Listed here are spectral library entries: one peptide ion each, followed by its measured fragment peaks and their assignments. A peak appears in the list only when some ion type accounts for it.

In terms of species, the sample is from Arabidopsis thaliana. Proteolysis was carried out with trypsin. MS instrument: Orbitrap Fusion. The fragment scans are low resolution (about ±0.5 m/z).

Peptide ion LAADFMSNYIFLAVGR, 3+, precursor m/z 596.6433
m=1139.60;h=99 [y10]
m=1052.65;h=67 [y9]
m=1014.52;h=58 [b9 M+1]
m=1013.45;h=194 [b9]
m=939.64;h=70 [y8 M+1]
m=938.53;h=109 [y8]
m=850.49;h=71 [b8]
m=832.34;h=80 [b8-H2O]
m=776.51;h=82 [y7 M+1]
m=775.57;h=317 [y7]
m=663.40;h=349 [y6 M+1]
m=662.42;h=999 [y6]
m=649.36;h=84 [b6]
m=636.09;h=66 [y11++]
m=518.33;h=66 [b5]
m=516.27;h=98 [y5 M+1]
m=515.42;h=503 [y5]
m=403.20;h=152 [y4 M+1]
m=402.19;h=684 [y4]
m=371.19;h=81 [b4]
m=331.19;h=205 [y3]
m=314.19;h=87 [y3-NH3]
m=185.09;h=111 [b2]
m=136.02;h=316 [Imm-Y]
Confidence in the match: 0.99

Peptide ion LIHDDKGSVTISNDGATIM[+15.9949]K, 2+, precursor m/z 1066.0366
m=1410.75;h=289 [y14 M+1]
m=1409.73;h=365 [y14]
m=1180.61;h=511 [b11 M+1]
m=1179.65;h=633 [b11]
m=1167.58;h=282 [y11 M+1]
m=1166.54;h=519 [y11]
m=1161.62;h=280 [b11-H2O]
m=1048.54;h=627 [y10-NH3 or b10-H2O]
m=966.55;h=384 [b9 M+1]
m=965.49;h=533 [b9]
m=952.63;h=834 [y9]
m=910.43;h=999 [b18-H2O++]
m=866.42;h=296 [b8]
m=723.53;h=346 [b6 M+1]
m=722.44;h=654 [b6]
m=636.37;h=423 [y6]
m=594.35;h=572 [b5]
m=579.34;h=261 [y5]
m=479.38;h=237 [b4]
m=364.31;h=539 [b3]
m=294.22;h=517 [y2]
Confidence in the match: 0.99